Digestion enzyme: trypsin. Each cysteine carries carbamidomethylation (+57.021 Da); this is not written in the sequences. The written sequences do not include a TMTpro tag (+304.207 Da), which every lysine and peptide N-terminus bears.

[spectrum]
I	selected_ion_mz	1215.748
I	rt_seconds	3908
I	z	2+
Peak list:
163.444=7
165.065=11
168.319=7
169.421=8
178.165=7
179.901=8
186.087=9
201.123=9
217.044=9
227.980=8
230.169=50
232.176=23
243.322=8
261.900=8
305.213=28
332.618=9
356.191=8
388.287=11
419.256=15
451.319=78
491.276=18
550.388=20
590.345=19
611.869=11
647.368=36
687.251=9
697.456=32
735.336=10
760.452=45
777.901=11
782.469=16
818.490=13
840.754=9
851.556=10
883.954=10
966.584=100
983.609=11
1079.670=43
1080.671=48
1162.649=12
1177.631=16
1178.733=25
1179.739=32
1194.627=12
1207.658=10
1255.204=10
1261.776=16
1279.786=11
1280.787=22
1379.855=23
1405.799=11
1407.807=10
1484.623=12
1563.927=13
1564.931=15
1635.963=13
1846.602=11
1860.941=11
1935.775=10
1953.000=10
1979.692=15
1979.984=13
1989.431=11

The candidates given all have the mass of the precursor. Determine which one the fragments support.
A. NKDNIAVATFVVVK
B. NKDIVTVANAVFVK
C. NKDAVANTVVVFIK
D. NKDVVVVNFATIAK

B; NKDIVTVANAVFVK. In terms of matched b and y ions, the counts are 5 for A, 11 for B, 4 for C and 4 for D.

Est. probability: 99%
Peak assignments: y1 (451.319) | y2 (550.388) | y3 (697.456) | b1 (419.256) | b2 (851.556) | b3 (966.584) | b4 (1079.670) | b5 (1178.733) | b6 (1279.786) | b9 (1563.927) | b9^2+ (782.469) | b6-H2O (1261.776) | int. VANA (356.191) | tag ion (305.213) | b4 isotope (1080.671) | b5 isotope (1179.739) | b9 isotope (1564.931)